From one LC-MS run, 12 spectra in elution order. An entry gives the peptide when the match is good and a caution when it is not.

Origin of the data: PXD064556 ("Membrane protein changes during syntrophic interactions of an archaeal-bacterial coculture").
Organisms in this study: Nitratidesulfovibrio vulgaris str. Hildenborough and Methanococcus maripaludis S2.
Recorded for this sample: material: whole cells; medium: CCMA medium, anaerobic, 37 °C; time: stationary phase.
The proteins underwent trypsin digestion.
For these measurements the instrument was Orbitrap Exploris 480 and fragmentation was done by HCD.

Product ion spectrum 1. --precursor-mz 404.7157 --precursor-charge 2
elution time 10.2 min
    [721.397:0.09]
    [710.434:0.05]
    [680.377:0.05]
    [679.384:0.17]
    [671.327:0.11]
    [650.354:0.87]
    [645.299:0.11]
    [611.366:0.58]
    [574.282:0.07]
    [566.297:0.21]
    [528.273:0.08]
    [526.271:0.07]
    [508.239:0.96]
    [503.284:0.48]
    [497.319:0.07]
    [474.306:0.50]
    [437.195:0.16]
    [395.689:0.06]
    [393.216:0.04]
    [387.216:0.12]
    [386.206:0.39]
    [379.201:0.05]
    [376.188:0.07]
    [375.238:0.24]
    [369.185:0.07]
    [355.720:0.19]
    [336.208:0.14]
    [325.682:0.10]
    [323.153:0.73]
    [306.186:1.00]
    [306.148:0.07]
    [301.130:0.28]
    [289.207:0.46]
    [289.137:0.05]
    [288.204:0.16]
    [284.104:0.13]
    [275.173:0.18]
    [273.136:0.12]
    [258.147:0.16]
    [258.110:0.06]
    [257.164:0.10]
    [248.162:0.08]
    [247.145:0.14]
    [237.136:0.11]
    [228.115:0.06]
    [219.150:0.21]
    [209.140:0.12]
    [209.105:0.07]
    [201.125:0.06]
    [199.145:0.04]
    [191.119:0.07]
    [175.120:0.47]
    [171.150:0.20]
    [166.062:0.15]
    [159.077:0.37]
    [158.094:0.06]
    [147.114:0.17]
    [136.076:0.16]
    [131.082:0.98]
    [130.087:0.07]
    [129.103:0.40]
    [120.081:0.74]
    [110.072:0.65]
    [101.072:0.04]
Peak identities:
y1: 147.114
y2: 275.173
y4: 503.284
y5: 650.354
y5^2: 325.682
y6: 721.397
b2: 159.077
b3: 306.148
y1-18: 129.103
y1-17: 130.087
y2-18: 257.164
y2-17: 258.147
y3-18: 386.206
b6-17: 645.299
a2: 131.082
int FVE: 376.188
Imm-Q: 101.072
Imm-F: 120.081
Suggested sequence: SAFVEQK, 70% or another sequence or form, 30%
Precursor neutral mass: 807.417 Da
Another precursor seems to contribute: VVHVLSR, charge 2, m/z 405.26; its peaks: y1 175.120, b2 199.145, y3 375.238, y4 474.306, y5 611.366, y6 710.434

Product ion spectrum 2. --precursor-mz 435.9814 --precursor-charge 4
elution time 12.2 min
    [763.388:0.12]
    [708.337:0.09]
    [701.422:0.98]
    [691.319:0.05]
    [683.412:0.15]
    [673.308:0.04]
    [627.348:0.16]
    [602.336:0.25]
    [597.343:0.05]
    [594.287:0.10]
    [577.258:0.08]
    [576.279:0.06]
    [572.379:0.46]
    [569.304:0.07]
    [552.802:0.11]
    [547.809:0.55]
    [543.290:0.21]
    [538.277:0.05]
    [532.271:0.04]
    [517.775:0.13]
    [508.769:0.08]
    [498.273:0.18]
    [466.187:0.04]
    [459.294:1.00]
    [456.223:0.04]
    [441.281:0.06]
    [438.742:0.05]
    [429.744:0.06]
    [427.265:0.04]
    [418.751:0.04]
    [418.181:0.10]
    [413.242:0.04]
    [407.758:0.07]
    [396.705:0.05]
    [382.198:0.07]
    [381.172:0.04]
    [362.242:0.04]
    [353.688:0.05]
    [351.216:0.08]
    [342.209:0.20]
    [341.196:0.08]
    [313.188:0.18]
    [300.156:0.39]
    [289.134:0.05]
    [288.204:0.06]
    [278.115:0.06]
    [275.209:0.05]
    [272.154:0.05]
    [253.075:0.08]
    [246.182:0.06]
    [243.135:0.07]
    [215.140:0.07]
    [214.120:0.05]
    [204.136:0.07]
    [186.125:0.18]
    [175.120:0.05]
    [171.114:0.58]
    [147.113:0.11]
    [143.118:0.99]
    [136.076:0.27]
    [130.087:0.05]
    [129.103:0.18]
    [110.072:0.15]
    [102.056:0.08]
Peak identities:
y1: 175.120
y2: 288.204
y10^2: 517.775
b6: 594.287
y10-18^2: 508.769
b6-18: 576.279
b6-17: 577.258
b6-17^2: 289.134
Imm-E: 102.056
Imm-Y: 136.076
Suggested sequence: SGGKTYIGGGFGNKELR, 40% or another sequence or form, 60%
Precursor neutral mass: 1739.896 Da
Another precursor seems to contribute: GLELPSKK, charge 2, m/z 436.27; its peaks: y1 147.113, b2 171.114, y2 275.209, b3 300.156, y3 362.242, b4 413.242, y4 459.294, y5 572.379, y6 701.422

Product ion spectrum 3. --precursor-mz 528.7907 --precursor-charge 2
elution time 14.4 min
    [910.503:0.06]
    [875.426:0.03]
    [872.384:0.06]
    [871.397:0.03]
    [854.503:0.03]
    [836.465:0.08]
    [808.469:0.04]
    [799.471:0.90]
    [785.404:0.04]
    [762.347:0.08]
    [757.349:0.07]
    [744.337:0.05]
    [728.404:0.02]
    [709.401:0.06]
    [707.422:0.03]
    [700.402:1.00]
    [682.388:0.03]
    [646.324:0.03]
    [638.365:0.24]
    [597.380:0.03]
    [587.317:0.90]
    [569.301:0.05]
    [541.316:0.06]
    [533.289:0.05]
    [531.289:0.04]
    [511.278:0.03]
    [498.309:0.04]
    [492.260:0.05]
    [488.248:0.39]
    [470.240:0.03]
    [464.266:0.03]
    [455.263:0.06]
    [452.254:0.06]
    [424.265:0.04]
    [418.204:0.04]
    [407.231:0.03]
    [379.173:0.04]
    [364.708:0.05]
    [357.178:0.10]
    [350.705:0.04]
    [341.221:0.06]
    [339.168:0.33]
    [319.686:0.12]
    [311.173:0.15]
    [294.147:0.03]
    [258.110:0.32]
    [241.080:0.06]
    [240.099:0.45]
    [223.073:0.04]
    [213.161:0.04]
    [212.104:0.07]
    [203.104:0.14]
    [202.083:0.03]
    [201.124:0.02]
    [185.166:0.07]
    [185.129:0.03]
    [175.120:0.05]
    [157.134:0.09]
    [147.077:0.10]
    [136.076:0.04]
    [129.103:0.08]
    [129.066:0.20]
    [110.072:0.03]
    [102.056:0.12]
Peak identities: no ion series assigned
Suggested sequence: unassigned
Precursor neutral mass: 1055.567 Da

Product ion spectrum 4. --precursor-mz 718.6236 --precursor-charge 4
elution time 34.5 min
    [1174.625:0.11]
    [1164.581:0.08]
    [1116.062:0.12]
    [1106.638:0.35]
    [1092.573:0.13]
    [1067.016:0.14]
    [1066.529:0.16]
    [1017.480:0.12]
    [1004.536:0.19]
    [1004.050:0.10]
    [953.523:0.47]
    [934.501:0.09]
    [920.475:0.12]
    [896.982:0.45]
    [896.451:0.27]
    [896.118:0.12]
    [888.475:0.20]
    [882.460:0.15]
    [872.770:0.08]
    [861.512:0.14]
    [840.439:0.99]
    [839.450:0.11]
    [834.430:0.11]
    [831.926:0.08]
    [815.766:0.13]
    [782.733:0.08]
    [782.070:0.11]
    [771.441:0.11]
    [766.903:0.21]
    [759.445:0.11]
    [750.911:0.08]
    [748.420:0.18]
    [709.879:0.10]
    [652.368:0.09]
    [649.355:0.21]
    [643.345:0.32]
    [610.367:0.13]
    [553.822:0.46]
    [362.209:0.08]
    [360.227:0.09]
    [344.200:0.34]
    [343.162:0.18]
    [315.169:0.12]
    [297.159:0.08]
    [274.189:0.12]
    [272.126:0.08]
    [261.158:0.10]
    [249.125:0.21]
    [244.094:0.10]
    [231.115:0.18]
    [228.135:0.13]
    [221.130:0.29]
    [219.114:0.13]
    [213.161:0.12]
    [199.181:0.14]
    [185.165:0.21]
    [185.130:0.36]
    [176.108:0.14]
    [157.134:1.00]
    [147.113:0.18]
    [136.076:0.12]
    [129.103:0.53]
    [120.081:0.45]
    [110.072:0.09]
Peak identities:
y1: 147.113
y2: 261.158
y3: 360.227
y6: 643.345
y7: 771.441
y8: 934.501
y19^2: 1066.529
y20^2: 1116.062
y21^3: 782.070
y25^3: 896.118
b2: 185.130
b10: 953.523
y1-18: 129.103
a2: 157.134
int ADG: 244.094
int DGV: 272.126
int ADGV: 343.162
Imm-F: 120.081
Imm-Y: 136.076
y25^3+i: 896.451
Suggested sequence: AIADGVIVVDKTMSSGFNMYKPADVNK isolated at M+1, 80% or another sequence or form, 20%
Precursor neutral mass: 2870.465 Da (M+1 peak)

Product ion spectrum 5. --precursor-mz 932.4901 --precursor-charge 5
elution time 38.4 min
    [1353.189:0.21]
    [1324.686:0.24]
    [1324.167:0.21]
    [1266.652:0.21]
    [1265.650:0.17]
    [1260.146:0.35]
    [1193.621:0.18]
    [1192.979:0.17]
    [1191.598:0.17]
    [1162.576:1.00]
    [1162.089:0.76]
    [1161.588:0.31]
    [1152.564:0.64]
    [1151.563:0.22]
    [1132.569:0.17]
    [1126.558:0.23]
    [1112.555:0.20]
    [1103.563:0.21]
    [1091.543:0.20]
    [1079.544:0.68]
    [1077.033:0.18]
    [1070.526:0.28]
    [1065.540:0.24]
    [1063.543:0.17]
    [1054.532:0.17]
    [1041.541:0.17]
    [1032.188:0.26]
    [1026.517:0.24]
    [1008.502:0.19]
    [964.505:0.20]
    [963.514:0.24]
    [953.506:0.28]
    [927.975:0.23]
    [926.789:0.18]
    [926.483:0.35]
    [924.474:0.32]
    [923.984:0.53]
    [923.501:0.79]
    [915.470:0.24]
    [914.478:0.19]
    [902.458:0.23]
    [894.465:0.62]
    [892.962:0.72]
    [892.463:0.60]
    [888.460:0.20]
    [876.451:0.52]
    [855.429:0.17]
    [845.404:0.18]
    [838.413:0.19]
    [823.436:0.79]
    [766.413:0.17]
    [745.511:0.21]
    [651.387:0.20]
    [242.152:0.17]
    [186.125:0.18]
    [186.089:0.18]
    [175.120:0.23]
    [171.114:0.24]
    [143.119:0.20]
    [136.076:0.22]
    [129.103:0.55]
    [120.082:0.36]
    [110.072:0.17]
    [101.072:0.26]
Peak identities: no ion series assigned
Suggested sequence: no reliable match
Precursor neutral mass: 4657.414 Da
Part of the spectrum fits: VATFTLPADRDPWASVWHEAAPVQGQAGDTLVYR, charge 4, m/z 931.97; its peaks: b2 171.114, y1 175.120, y5 651.387, y6 766.413, y7 823.436, y8 894.465, y10 1079.544

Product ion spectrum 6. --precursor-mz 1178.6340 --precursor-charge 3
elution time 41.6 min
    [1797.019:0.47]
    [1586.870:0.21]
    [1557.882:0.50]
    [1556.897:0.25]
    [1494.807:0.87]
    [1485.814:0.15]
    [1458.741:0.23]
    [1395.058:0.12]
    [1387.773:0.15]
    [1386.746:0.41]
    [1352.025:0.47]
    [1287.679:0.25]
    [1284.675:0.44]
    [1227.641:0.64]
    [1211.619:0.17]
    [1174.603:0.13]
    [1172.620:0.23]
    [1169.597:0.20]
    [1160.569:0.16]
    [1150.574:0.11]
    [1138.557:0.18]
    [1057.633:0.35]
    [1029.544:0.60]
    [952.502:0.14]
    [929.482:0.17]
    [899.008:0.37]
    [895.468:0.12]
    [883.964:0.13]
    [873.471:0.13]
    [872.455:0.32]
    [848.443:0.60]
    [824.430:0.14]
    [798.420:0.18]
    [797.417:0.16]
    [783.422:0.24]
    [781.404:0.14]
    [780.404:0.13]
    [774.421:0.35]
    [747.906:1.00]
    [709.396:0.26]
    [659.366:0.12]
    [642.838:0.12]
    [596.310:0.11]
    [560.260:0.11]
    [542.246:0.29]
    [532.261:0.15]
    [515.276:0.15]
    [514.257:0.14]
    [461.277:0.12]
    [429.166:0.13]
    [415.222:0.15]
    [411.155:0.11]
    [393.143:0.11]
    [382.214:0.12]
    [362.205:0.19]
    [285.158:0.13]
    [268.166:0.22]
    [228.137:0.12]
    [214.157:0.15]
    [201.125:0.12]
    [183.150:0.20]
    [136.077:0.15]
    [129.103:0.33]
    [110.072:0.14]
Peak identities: no ion series assigned
Suggested sequence: no peptide assigned
Precursor neutral mass: 3532.880 Da

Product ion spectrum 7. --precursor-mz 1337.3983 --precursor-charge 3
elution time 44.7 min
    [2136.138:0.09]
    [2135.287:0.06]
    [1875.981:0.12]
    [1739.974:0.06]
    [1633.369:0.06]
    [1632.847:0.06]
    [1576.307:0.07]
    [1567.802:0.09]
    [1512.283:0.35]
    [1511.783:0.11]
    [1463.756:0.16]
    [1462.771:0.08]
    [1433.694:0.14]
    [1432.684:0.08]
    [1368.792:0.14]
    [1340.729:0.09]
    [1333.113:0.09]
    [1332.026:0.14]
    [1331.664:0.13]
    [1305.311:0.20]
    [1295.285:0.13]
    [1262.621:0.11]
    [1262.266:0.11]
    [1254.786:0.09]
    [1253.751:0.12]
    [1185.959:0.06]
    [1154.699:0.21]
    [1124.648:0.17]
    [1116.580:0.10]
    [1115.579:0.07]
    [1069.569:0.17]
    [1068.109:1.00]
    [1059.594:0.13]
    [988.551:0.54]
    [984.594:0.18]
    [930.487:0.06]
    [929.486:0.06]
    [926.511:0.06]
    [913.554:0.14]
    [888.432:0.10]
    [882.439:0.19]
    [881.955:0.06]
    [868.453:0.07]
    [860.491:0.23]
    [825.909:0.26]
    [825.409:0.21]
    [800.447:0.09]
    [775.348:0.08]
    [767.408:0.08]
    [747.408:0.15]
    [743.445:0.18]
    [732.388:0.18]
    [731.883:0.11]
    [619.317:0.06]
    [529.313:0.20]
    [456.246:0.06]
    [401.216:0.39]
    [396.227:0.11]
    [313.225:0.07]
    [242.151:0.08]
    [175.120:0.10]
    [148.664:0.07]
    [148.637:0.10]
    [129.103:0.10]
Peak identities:
y1: 175.120
y3: 401.216
y4: 529.313
y6: 743.445
y8: 913.554
y9: 984.594
y11: 1154.699
y12: 1253.751
y13: 1368.792
y17: 1739.974
y21^2: 1068.109
y22^2: 1124.648
b3: 242.151
b5: 456.246
b6: 619.317
b7: 747.408
b8: 860.491
b9: 988.551
b12: 1331.664
b15^2: 825.409
b16^2: 881.955
b17: 1875.981
y21-17^2: 1059.594
b17-18^2: 929.486
int PGLQ: 396.227
b15^2+i: 825.909
Suggested sequence: IAGVDYKLQPMDFNGIIPGLQTGNVDVGIAGITIKPER, 99%
Modifications: none | Molecular formula: C180H293N47O54S | Bond coverage: 20 of 37 | Taxon: Nitratidesulfovibrio vulgaris | Precursor neutral mass: 4009.173 Da | Order taken from the database: I1-G3, V4-D5, P10-D12, F13-G15, P18-Q21, T22-V25, G28-I29, G31-I32, T33-I34, P36-E37

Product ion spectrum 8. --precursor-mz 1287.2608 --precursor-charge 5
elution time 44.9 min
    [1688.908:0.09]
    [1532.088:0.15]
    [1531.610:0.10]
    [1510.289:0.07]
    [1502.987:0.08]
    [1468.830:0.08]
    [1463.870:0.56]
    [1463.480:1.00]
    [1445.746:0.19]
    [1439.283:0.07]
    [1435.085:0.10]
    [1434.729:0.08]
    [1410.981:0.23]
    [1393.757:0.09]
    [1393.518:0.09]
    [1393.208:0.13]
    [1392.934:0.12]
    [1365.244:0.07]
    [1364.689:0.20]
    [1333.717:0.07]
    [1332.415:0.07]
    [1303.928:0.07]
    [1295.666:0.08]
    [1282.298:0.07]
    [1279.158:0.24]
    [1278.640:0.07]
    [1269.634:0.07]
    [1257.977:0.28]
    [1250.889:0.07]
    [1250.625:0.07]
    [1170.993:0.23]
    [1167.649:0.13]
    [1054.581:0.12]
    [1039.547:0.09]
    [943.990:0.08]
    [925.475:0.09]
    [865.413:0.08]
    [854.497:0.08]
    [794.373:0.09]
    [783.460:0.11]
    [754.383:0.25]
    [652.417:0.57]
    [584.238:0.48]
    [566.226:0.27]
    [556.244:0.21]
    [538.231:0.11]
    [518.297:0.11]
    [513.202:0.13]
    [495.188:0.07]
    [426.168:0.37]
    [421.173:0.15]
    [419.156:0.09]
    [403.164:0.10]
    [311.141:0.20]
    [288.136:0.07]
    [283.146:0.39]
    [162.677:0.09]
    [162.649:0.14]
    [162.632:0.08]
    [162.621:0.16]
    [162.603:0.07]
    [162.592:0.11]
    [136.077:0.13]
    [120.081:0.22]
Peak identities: no ion series assigned
Suggested sequence: unknown
Precursor neutral mass: 6431.268 Da

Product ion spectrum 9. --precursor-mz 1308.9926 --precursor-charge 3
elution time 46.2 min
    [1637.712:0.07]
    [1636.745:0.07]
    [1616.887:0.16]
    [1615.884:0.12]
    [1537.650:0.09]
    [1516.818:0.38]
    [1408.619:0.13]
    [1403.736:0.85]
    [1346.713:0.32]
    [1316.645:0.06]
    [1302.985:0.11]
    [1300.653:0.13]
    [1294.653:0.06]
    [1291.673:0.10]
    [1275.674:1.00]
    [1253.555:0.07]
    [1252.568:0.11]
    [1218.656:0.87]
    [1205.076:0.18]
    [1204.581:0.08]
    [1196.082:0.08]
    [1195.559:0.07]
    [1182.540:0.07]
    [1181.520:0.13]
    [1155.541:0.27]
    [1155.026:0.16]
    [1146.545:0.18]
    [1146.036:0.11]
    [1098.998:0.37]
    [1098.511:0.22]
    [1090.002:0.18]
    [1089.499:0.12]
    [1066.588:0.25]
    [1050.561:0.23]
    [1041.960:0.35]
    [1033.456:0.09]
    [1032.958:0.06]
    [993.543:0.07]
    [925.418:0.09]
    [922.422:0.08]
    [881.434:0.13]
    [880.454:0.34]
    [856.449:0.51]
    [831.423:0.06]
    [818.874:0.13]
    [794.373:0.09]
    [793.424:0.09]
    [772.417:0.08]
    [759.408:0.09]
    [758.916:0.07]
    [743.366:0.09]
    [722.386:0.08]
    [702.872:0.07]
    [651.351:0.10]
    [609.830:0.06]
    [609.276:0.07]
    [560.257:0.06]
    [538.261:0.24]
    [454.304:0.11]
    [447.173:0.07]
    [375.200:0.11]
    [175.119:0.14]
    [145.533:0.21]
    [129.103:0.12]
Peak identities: no ion series assigned
Suggested sequence: none found
Precursor neutral mass: 3923.956 Da

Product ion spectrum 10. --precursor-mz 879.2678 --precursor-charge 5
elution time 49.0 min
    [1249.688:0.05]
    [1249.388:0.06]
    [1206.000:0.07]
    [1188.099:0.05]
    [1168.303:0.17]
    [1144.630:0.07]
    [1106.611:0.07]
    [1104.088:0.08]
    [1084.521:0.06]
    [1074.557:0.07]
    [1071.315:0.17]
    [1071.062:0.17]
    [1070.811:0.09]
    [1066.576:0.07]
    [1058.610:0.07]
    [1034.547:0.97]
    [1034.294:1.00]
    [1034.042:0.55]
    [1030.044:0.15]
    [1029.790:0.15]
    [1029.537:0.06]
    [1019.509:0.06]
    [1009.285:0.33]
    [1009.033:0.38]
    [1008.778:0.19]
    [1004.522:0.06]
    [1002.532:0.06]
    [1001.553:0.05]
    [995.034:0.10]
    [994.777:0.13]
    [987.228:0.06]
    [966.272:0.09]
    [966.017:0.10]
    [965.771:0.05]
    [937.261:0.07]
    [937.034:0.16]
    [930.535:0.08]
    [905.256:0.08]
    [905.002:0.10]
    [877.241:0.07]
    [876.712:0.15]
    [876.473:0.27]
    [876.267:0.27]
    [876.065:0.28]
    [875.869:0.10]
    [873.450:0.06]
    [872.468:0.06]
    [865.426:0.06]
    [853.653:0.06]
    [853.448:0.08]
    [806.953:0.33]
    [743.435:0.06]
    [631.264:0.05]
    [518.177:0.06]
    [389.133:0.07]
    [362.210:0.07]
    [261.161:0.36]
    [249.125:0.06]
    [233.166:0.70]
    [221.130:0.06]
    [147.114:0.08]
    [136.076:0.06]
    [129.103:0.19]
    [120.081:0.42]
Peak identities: no ion series assigned
Suggested sequence: no reliable match
Precursor neutral mass: 4391.303 Da

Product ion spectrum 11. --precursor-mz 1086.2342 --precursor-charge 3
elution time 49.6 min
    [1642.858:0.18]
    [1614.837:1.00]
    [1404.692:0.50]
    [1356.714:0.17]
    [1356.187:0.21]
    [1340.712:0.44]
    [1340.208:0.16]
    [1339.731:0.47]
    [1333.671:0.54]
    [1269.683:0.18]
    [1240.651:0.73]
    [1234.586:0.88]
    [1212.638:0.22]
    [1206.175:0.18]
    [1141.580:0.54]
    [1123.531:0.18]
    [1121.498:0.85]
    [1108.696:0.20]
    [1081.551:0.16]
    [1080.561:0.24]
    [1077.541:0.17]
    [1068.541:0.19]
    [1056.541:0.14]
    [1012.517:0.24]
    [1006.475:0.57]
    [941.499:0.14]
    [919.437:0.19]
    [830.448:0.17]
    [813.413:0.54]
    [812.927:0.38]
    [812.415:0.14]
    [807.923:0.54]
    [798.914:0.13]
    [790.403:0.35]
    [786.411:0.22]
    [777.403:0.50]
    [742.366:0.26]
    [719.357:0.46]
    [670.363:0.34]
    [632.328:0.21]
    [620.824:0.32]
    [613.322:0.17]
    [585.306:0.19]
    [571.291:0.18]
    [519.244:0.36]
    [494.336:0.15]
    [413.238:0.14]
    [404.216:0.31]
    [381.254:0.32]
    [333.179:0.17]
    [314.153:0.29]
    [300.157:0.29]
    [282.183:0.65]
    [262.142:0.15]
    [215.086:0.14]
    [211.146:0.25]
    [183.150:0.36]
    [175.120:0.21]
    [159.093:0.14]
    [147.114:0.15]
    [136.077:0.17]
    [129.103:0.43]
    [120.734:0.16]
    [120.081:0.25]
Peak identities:
y1: 147.114
y2: 262.142
y3: 333.179
y4: 404.216
y5: 519.244
y6: 632.328
y7: 719.357
y8: 790.403
y9: 919.437
y10: 1006.475
y11: 1121.498
y12: 1234.586
y13: 1333.671
y14: 1404.692
y16: 1614.837
y16^2: 807.923
b3: 300.157
b4: 413.238
b6: 613.322
b7: 742.366
b8: 813.413
b9: 941.499
b11: 1141.580
b11^2: 571.291
b12: 1240.651
b12^2: 620.824
b13: 1339.731
b13^2: 670.363
b15^2: 786.411
b16: 1642.858
b25^2: 1269.683
y1-18: 129.103
y16-18^2: 798.914
b15-18^2: 777.403
b16-18^2: 812.927
precursor-17^3: 1080.561
int PI-28: 183.150
int PI: 211.146
int API: 282.183
int PIAV: 381.254
int PIAVL: 494.336
Suggested sequence: LADIEAEAKEAVVMTAPIAVLDSEASLDAADK, 99%
Modifications: none | Molecular formula: C140H234N34O52S | Bond coverage: 25 of 31 | Taxon: Methanococcus maripaludis | Precursor neutral mass: 3255.681 Da | Order taken from the database: L1-D3, E5-A6, E10-A11, M14-T15, P17-I18

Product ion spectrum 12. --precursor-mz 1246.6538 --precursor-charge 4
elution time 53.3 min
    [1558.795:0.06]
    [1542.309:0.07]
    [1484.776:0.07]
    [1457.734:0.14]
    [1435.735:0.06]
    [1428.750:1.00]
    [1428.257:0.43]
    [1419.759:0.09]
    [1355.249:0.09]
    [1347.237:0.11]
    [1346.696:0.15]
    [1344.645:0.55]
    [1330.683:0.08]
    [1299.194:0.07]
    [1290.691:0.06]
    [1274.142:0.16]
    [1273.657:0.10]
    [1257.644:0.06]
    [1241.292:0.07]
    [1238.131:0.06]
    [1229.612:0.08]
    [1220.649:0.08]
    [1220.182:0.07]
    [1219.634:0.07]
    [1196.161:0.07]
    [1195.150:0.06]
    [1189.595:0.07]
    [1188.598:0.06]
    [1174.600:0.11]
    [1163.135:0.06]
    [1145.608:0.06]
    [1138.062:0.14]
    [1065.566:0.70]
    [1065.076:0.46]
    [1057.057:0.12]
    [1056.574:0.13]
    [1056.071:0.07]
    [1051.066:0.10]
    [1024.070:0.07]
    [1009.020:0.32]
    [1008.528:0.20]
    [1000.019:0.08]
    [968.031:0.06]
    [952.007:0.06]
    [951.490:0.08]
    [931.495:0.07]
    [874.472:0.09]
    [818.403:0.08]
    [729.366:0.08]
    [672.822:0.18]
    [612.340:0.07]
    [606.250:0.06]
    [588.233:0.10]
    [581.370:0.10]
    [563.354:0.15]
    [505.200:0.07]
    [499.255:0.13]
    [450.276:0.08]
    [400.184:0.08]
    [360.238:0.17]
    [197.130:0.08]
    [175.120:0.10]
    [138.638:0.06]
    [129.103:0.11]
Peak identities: no ion series assigned
Suggested sequence: no reliable match
Precursor neutral mass: 4982.586 Da